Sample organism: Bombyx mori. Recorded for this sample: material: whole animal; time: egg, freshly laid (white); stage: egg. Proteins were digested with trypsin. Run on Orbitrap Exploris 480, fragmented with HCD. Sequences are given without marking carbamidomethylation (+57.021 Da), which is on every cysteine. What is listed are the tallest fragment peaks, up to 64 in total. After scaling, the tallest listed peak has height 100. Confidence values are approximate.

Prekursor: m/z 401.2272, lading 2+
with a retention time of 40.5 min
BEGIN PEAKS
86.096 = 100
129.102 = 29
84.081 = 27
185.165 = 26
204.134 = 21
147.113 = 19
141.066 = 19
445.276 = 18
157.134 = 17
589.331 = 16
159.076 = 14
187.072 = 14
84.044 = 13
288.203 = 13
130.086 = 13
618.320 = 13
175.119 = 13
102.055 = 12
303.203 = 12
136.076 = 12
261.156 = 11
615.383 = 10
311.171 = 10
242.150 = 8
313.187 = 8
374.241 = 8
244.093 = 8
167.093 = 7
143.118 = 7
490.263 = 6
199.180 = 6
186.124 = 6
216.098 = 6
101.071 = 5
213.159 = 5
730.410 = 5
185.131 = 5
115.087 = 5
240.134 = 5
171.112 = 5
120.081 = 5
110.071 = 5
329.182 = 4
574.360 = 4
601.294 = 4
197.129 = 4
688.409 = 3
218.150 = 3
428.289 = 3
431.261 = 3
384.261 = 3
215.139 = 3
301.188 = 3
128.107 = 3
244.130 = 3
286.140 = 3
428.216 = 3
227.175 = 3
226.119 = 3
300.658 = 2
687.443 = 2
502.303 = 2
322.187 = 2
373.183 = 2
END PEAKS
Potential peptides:
1) ADGAINLK [fairly high]
PTMs: none
Calculated mass: 800.4392 Da
Intensity explained: 42%
Bonds covered: 5 of 7
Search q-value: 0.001
From protein: Ig-like domain-containing protein (A0A8R2G9K4)
Species: Bombyx mori
Precursor neutral mass: 800.440 Da
Ion assignments:
86.096,L/I immonium
129.102,y(1)-H2O
84.081,K-NH3 immonium
147.113,y(1)
159.076,a(2)
187.072,b(2)
130.086,y(1)-NH3
615.383,y(6)
242.150,int. GAI
374.241,y(3)
244.093,b(3)
216.098,a(3)
730.410,y(7)
428.216,b(5)